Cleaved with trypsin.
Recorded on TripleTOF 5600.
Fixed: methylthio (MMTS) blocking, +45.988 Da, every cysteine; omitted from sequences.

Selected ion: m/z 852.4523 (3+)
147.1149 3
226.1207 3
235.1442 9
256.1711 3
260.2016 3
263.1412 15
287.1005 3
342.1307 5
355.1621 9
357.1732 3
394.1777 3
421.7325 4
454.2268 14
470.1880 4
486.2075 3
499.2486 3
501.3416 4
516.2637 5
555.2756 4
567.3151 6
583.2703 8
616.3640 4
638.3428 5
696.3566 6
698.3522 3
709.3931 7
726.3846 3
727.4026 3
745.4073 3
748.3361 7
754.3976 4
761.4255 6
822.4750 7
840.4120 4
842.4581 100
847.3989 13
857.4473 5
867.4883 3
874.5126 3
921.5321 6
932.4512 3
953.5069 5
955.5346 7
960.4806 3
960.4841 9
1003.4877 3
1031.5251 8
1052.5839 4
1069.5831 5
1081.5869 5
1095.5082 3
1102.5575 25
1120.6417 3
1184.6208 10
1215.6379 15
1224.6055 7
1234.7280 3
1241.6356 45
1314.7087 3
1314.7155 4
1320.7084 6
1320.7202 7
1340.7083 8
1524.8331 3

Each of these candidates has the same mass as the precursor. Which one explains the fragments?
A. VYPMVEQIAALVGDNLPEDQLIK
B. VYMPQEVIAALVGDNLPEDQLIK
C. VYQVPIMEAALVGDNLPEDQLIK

B, VYMPQEVIAALVGDNLPEDQLIK. Series b and y, matched ions: 21 for A, 24 for B and 20 for C.

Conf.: almost certain
Annotated peaks:
147.1149: y1
226.1207: int(PQ)
235.1442: a2
260.2016: y2
263.1412: b2
287.1005: int(GDN)
342.1307: int(PED)
355.1621: int(PQE)
357.1732: int(QEV)
394.1777: b3
421.7325: y7 2+
454.2268: int(PQEV)
470.1880: int(PEDQ)
486.2075: int(MPQE)
501.3416: y4
567.3151: int(PQEVI)
583.2703: int(PEDQL)
616.3640: y5
638.3428: int(PQEVIA)
696.3566: int(PEDQLI)
727.4026: y13 2+
745.4073: y6
748.3361: b6
754.3976: y14-NH3 2+
842.4581: y7
847.3989: b7
955.5346: y8
960.4841: b8
1031.5251: b9
1052.5839: y9-NH3
1069.5831: y9
1081.5869: y20 2+
1102.5575: b10
1184.6208: y10
1215.6379: b11
1224.6055: y11-NH3
1241.6356: y11
1314.7155: b12
1340.7083: y12
1524.8331: y14